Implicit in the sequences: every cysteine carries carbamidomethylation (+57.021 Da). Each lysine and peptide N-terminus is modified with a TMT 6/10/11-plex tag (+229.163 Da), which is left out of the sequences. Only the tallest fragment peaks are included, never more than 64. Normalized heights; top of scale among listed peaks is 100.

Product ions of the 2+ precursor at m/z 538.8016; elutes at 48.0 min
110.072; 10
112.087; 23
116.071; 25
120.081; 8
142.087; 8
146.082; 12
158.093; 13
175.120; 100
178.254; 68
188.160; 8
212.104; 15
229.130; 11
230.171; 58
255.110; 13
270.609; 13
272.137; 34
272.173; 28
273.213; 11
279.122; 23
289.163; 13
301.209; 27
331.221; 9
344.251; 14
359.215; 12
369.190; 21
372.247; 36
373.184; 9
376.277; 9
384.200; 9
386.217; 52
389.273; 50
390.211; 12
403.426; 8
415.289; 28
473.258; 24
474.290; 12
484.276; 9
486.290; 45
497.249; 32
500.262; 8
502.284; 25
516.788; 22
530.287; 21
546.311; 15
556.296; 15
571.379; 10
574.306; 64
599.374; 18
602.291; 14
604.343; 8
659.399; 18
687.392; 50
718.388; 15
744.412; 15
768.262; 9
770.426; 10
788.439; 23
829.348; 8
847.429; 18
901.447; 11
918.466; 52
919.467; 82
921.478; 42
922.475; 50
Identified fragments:
ion	m/z
y1 +R	175.12
y2 +N	289.16
y3 +T	390.21
y5 +TL	604.34
y6 +N	718.39
b1 +E	359.22
b2 +N	473.26
b3 +T	574.31
b4 +L	687.39
b5 +T	788.44
y1-NH3	158.09
y2-NH3	272.14
y3-NH3	373.18
b3-H2O	556.30
b5-H2O	770.43
a1	331.22
a3	546.31
a4	659.40
p-NH3++	530.29
imm R-NH3	112.09
intact tag	230.17
Possible sequences:
1. ENTLTNR (firm, 99%)
Modified residues: only the fixed ones
Chemical formula: C41[13C]4H78N13[15N]O16
Share of listed intensity explained: 36%
Organism: Desulfitobacterium hafniense
Neutral mass: 1075.589 Da
Order not shown by the fragments: none

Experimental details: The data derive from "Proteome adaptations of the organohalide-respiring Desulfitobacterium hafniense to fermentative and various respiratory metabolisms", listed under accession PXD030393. Organism of origin: Desulfitobacterium hafniense DCB-2. Recorded for this sample: strain: DCB-2; material: cells; extract: OFF-Gel peptide fraction; fraction: 06. Enzyme used for proteolysis: trypsin. Fragmentation was carried out by HCD, with Orbitrap Fusion Lumos as the instrument.